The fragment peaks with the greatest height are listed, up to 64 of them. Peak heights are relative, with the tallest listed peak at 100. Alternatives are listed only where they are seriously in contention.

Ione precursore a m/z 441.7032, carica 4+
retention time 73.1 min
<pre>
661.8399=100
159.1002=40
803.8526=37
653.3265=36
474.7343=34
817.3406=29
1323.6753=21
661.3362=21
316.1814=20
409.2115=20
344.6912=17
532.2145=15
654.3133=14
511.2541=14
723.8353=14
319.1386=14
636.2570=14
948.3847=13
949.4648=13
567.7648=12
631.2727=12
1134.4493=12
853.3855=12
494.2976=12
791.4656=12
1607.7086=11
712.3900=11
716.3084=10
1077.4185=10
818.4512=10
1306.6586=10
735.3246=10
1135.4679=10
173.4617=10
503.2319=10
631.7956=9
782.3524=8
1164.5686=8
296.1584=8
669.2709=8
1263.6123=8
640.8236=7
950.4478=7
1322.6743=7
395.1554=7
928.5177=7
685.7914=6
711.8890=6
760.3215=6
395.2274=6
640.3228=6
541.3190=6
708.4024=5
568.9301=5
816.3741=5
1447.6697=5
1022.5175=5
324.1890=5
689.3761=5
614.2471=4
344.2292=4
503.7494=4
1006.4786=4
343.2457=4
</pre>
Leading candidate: DWSPQEGMEGHVVHR, probability 0.99
Elemental formula: C75H110N24O24S | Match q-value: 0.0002
Identified fragments: 159.1002: z1, 296.1584: z2, 316.1814: z5(2+), 319.1386: c2, 344.6912: z6(2+), 395.2274: z3, 409.2115: z7(2+), 474.7343: z8(2+), 494.2976: z4, 567.7648: z10(2+), 631.2727: c5, 631.7956: z11(2+), 636.2570: c11(2+), 685.7914: c12(2+), 723.8353: z13(2+), 735.3246: c13(2+), 760.3215: c6, 803.8526: c14(2+), 817.3406: c7, 948.3847: c8, 949.4648: z8+H, 1077.4185: c9, 1134.4493: c10, 1447.6697: z13+H

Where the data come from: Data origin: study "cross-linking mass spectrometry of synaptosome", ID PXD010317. The biological source of the sample is Mus musculus. Cross-linking mass spectrometry with the MS-cleavable cross-linker DSSO was used to map protein-protein interactions and complex architecture in synaptosome and microsome fractions from mouse hippocampus and cerebellum. Each preparation was fractionated by strong cation exchange and the later, higher-charged fractions were analysed by LC-MS. Synaptosomes/microsomes isolated by sucrose-gradient centrifugation, cross-linked with 1 mM DSSO, reduced, alkylated, Lys-C/trypsin digested, SCX fractionated; C18 reversed-phase LC on Orbitrap with CID-MS2-MS3-ETD-MS2 acquisition. Experimental condition: run type: fraction series; strain: C57BL/6; material: hippocampus; extract: synaptosome fraction; treatment: DSSO cross-linking; fraction: SCX fraction 18. The proteins had been digested by trypsin. Acquisition details: instrument LTQ Orbitrap Elite, fragmentation ETD.